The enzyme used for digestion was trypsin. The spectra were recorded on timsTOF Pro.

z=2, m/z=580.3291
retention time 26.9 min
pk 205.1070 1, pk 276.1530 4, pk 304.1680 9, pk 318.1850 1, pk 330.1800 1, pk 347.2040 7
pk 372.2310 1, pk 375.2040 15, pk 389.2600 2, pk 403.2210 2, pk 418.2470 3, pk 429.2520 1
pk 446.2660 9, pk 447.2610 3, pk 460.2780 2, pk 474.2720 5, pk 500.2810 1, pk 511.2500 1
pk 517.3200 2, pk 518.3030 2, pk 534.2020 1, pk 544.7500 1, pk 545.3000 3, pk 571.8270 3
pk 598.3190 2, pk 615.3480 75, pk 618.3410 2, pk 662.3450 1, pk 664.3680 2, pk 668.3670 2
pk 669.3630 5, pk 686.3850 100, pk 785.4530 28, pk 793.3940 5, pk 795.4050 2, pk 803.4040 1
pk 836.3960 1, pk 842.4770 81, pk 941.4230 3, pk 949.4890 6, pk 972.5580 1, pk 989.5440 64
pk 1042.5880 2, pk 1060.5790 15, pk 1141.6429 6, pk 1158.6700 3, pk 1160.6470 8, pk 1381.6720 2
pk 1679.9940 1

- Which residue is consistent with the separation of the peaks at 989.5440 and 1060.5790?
  The distance between the peaks is 71.0350, which fits the residue mass of alanine (A), 71.0371.

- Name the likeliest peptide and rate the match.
  - VAFGVAPETLR: 99%

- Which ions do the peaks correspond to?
  686.3850: y6, 842.4770: y8, 615.3480: y5, 989.5440: y9, 785.4530: y7, 375.2040: b4, 1060.5790: y10, 304.1680: internal FGV, 474.2720: b5, 669.3630: y6-NH3, 598.3190: y5-NH3, 500.2810: y4-H2O, 318.1850: b3